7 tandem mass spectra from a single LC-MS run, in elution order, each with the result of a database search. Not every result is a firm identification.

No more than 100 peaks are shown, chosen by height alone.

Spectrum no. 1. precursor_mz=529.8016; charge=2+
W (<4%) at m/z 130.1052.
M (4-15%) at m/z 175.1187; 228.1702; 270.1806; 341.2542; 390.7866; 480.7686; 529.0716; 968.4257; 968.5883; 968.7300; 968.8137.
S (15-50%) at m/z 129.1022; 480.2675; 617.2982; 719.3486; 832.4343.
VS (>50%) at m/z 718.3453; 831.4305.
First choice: VKITAQQDR (confidence 99%)
What each peak is: 175.1187 (y1); 228.1702 (b2); 341.2542 (b3); 480.2675 (y8++); 480.7686 (y8++ iso1); 617.2982 (y5); 718.3453 (y6); 719.3486 (y6 iso1); 831.4305 (y7); 832.4343 (y7 iso1)

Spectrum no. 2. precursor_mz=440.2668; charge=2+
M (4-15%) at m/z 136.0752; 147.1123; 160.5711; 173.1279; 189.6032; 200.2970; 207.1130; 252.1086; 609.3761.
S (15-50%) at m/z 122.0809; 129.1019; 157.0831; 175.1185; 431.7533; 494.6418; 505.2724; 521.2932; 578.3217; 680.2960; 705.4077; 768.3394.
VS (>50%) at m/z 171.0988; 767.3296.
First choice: NRLHLAR (confidence 90%)
What each peak is: 175.1185 (y1); 431.7533 (prec-NH3++); 521.2932 (b4); 609.3761 (y5); 705.4077 (b6)

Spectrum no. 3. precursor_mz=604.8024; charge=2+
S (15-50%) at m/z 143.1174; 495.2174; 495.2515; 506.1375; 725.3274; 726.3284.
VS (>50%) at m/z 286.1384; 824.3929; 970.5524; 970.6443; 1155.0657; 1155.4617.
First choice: GIDVVTSDTSSK (confidence 90%)
What each peak is: 143.1174 (a2); 286.1384 (b3); 725.3274 (y7); 726.3284 (y7 iso1); 824.3929 (y8)

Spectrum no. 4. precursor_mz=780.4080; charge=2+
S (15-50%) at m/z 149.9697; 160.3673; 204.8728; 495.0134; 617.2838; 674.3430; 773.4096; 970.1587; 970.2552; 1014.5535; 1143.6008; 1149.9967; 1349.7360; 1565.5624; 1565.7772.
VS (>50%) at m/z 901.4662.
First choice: AVVM(ox)EIQVNGGDIAK (confidence 90%)
What each peak is: 674.3430 (y7); 773.4096 (y8); 901.4662 (y9); 1014.5535 (y10); 1143.6008 (y11)

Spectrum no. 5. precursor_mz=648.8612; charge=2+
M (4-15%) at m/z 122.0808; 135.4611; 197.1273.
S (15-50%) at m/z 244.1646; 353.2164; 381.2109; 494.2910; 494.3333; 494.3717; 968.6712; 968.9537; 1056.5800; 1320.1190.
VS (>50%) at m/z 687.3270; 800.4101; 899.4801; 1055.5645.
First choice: QLGVVLGGAEEPK (confidence 90%)
What each peak is: 244.1646 (y2); 381.2109 (b4-NH3); 687.3270 (y7); 800.4101 (y8); 899.4801 (y9); 1055.5645 (y11)

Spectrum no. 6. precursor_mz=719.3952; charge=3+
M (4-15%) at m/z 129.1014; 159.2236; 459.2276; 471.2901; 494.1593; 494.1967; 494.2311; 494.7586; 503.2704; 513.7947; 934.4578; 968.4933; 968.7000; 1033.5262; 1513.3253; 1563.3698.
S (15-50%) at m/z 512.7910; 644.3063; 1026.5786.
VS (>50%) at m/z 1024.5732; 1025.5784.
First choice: AVKDAAYTNVVPLQTNPNLK (confidence 60%); else other (confidence 40%)
What each peak is: 129.1014 (y1-H2O); 471.2901 (y4); 512.7910 (y9++); 934.4578 (b9); 1024.5732 (y9); 1025.5784 (y9 iso1); 1026.5786 (y9 iso2); 1033.5262 (b10)

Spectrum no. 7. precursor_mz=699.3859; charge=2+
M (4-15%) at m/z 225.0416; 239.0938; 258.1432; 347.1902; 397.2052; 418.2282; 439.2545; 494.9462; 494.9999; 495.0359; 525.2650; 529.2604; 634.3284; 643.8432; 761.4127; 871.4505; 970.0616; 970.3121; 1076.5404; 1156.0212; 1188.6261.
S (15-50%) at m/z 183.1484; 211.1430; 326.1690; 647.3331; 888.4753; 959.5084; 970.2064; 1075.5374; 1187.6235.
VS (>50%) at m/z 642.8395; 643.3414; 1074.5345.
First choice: IPLDAQLTQAAEK (confidence 99%)
What each peak is: 183.1484 (a2); 211.1430 (b2); 258.1432 (y2-H2O); 326.1690 (int(PLD)); 347.1902 (y3); 397.2052 (int(PLDA)); 418.2282 (y4); 439.2545 (b4); 525.2650 (int(PLDAQ)); 529.2604 (y5-NH3); 634.3284 (y12-NH3++); 642.8395 (y12++); 643.3414 (y12++ iso1); 643.8432 (y12++ iso2); 647.3331 (y6); 871.4505 (y8-NH3); 888.4753 (y8); 959.5084 (y9); 1074.5345 (y10); 1075.5374 (y10 iso1); 1076.5404 (y10 iso2); 1187.6235 (y11); 1188.6261 (y11 iso1)

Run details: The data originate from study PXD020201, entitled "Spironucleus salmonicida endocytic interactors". Sample organism: Spironucleus salmonicida. Digestion enzyme: trypsin. Instrument: Orbitrap Fusion Lumos.